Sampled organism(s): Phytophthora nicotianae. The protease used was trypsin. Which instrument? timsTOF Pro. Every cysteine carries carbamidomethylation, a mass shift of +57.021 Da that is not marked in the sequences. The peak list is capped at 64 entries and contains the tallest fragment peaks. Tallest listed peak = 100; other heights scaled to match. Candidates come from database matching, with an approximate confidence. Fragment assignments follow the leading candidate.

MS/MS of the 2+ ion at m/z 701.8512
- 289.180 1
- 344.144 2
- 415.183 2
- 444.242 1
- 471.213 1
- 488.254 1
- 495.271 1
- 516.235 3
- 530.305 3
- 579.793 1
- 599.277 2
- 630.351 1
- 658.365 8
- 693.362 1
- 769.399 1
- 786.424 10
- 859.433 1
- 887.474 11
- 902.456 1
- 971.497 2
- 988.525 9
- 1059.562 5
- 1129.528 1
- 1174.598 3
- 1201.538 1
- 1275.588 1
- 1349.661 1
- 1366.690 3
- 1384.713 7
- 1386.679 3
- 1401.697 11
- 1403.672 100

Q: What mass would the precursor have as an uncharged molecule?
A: 1401.688 Da. Working: subtract the proton mass 1.00728 from the m/z, then multiply by 2.

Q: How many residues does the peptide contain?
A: The peptide has 12 residues.

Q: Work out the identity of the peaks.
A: {"y4": 530.305, "y5 +Q": 658.365, "y6 +Q": 786.424, "y7 +T": 887.474, "y7++": 444.242, "y8 +T": 988.525, "y9 +A": 1059.562, "y10 +D": 1174.598, "b3 +DLD": 344.144, "b4 +A": 415.183, "b5 +T": 516.235, "y6-NH3": 769.399, "y8-NH3": 971.497, "b6-H2O": 599.277}

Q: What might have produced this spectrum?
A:
* DLDATTQQQLNR: 99%

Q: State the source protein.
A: ATP synthase subunit alpha (atp1, A0A222AK68), residues 407 to 418.